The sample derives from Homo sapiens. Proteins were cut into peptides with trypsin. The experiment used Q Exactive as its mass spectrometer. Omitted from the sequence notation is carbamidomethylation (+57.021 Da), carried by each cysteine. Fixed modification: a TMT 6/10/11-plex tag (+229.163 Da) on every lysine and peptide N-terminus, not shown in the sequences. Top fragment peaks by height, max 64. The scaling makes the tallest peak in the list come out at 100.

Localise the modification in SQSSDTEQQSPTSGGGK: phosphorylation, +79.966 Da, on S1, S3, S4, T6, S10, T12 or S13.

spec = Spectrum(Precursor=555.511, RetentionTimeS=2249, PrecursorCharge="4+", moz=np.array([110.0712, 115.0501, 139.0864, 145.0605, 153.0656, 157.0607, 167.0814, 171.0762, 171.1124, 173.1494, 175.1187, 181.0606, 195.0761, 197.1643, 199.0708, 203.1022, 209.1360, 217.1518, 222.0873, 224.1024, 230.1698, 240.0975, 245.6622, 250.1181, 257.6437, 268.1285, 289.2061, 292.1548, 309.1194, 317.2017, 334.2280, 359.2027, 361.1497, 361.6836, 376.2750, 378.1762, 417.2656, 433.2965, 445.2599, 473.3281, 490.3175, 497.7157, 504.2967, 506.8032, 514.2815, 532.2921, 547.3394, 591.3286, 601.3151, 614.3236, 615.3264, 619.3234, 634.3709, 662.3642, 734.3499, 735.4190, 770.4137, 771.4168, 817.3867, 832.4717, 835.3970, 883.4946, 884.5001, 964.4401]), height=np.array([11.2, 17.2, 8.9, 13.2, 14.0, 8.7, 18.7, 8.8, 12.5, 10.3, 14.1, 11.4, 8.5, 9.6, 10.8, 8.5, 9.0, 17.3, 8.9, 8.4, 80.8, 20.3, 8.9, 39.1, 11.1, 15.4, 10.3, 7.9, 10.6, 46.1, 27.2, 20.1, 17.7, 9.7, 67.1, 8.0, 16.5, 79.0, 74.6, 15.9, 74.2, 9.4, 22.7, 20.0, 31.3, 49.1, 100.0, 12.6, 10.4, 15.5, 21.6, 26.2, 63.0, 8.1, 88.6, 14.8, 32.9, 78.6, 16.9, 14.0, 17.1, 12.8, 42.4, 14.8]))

The peptide is SQSSDTEQQS(+79.97)PTSGGGK; the site is S10. y6 at 735.4190 and y7 at 832.4717 will fit S10 but will not fit T12. S10 accounts for y5 at 634.3709, y6 at 735.4190 and y7 at 832.4717, which S13 cannot do. Supporting ion data: b6 at 835.3970 and b7 at 964.4401. Fit: S10, not T6.

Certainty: confident
Identified fragments: 376.2750 -> y1 +K, 433.2965 -> y2 +G, 217.1518 -> y2 2+, 490.3175 -> y3 +G, 245.6622 -> y3 2+, 547.3394 -> y4 +G, 634.3709 -> y5 +S, 735.4190 -> y6 +T, 832.4717 -> y7 +P, 317.2017 -> b1 +S, 445.2599 -> b2 +Q, 532.2921 -> b3 +S, 619.3234 -> b4 +S, 734.3499 -> b5 +D, 835.3970 -> b6 +T, 964.4401 -> b7 +E, 514.2815 -> b3-H2O, 601.3151 -> b4-H2O, 817.3867 -> b6-H2O, 289.2061 -> a1, 417.2656 -> a2, 504.2967 -> a3, 591.3286 -> a4, 115.0501 -> internal GG, 145.0605 -> internal SG, 230.1698 -> intact tag